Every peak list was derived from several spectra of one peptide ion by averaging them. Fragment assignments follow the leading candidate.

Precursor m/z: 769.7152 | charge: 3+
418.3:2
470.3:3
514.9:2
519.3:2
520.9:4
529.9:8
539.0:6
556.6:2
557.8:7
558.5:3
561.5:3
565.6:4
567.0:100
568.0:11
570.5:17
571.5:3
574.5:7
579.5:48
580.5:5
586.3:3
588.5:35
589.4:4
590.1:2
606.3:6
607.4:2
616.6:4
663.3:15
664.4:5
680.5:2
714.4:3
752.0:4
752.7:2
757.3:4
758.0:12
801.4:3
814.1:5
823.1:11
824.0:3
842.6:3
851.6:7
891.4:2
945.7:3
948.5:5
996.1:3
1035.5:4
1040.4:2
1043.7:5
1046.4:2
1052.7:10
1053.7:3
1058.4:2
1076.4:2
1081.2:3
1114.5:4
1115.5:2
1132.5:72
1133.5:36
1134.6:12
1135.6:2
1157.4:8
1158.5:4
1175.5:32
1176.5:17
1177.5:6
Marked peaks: y4 (418.3), y5 +T (519.3), y6 +S (606.3), y7 +G (663.3), y9 +EV (891.4), y10 +G (948.5), y11 +S (1035.5), y12 +P (1132.5), y12++ (567.0), b6 (590.1), b11 (1076.4), b12 +V (1175.5), b12++ (588.5), b17++ (823.1), b21++ (996.1), b22++ +L (1052.7), y16-H2O++ (758.0), b8-H2O (757.3), b11-H2O (1058.4), b12-H2O++ (579.5), y6 M+1 (607.4), y7 M+1 (664.4), y12 M+1 (1133.5), b12 M+1 (1176.5)
Putative IDs: {"ESSASQGKAETVPSGEVGSTTLGK": "99%"}
PTMs: none | Chemical formula: C94H159N27O40 | Calculated monoisotopic mass: 2306.1238 Da

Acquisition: This sample is of Rattus norvegicus origin. Fragmentation technique: CID. Expect fragment mass errors of up to 0.5 m/z.